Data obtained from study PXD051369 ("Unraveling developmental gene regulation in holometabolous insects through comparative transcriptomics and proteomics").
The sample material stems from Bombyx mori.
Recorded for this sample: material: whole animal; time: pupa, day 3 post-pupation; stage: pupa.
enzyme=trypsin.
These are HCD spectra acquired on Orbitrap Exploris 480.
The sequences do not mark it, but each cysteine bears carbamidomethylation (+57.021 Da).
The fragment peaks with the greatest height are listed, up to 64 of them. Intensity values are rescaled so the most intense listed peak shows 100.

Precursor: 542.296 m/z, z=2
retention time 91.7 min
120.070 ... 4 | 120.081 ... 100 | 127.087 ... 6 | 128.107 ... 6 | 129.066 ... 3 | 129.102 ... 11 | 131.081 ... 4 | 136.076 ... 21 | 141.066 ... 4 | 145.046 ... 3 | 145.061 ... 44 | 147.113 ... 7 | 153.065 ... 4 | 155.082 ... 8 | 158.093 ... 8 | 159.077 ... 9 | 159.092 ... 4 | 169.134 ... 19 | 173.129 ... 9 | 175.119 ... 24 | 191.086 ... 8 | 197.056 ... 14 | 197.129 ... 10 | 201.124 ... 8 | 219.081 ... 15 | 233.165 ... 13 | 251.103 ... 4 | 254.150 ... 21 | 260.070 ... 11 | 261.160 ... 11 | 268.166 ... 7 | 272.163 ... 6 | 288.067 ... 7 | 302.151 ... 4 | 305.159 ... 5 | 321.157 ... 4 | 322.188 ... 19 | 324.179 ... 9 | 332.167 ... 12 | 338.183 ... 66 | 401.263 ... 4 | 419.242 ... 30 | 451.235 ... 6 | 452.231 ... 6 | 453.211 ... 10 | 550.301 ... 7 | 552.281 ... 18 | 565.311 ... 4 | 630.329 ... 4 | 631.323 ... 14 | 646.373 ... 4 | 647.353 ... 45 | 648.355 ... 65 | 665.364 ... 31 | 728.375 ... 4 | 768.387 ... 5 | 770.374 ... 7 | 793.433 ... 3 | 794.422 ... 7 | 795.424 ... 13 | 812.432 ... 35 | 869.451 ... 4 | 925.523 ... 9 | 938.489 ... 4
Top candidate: ASLFLVDYR
ID confidence: secure, 99%
Elemental formula: C51H78N12O14
Monoisotopic mass: 1082.5760 Da
Explained intensity: 53%
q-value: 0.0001
Annotation: 120.081 (F immonium) | 131.081 (a2) | 136.076 (Y immonium) | 141.066 (b2-H2O) | 158.093 (y1-NH3) | 159.077 (b2) | 173.129 (internal SL-CO) | 175.119 (y1) | 201.124 (internal SL) | 233.165 (internal LF-CO) | 254.150 (b3-H2O) | 261.160 (internal LF) | 272.163 (b3) | 321.157 (y2-NH3) | 324.179 (y5-H2O^2+) | 338.183 (y2) | 453.211 (y3) | 552.281 (y4) | 647.353 (y5-H2O) | 665.364 (y5) | 794.422 (y6-H2O) | 812.432 (y6) | 925.523 (y7)
Probably mixed in: M[Oxidation]AIPVPPGFYHAVHPDPFR (4+, m/z 541.78): 219.081 (b2) | 322.188 (y2) | 332.167 (b3) | 419.242 (y3) | 631.323 (y5) | 938.489 (y8)